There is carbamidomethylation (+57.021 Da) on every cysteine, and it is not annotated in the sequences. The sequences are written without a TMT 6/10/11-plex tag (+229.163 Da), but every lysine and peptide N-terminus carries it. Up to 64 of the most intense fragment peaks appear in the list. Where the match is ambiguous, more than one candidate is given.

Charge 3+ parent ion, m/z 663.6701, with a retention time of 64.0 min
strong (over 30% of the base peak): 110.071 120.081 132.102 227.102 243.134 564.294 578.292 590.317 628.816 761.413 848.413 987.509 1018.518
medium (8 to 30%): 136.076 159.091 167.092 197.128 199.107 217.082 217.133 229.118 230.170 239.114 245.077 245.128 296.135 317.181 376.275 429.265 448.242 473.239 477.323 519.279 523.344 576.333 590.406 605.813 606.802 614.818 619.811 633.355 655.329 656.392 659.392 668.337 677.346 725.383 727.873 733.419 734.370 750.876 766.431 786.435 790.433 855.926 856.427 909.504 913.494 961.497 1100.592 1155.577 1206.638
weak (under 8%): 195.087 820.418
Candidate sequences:
* SMAASGNLGHTPFLDEL, very strong, 99%
Modifications: only the fixed ones | Molecular formula: C84[13C]4H138N21[15N]O28S | Precursor error: +0.4 ppm | Protein: Cytochrome b-c1 complex subunit 2, mitochondrial (Uqcrc2, Q9DB77) | Residues whose order the peaks leave open: S1-M2, P12-F13, L14-E16
Matched peaks: 110.071 -> Imm-H; 120.081 -> Imm-F; 132.102 -> y1; 167.092 -> internal GH-CO; 195.087 -> internal GH; 199.107 -> internal TP; 217.082 -> internal DE-CO; 217.133 -> internal PF-CO; 229.118 -> internal LD; 230.170 -> cleaved tag; 239.114 -> internal HT; 243.134 -> y2-H2O; 245.077 -> internal DE; 245.128 -> internal PF; 296.135 -> internal GHT; 448.242 -> b2; 473.239 -> internal PFLD; 519.279 -> b3; 578.292 -> b10^2; 590.317 -> b4; 619.811 -> b11-H2O^2; 628.816 -> b11^2; 668.337 -> b12-H2O^2; 677.346 -> b5; 734.370 -> b6; 750.876 -> b13^2; 820.418 -> a7; 848.413 -> b7; 855.926 -> b15-H2O^2; 856.427 -> b15-NH3^2; 961.497 -> b8; 1018.518 -> b9; 1155.577 -> b10

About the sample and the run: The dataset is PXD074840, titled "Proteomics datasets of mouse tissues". Sample organism: Mus musculus. Conditions of this sample: strain: C57BL/6N; sex: male and female mixed in TMT set. The proteins had been digested by trypsin. How were the spectra acquired? On Orbitrap Exploris 240, using HCD.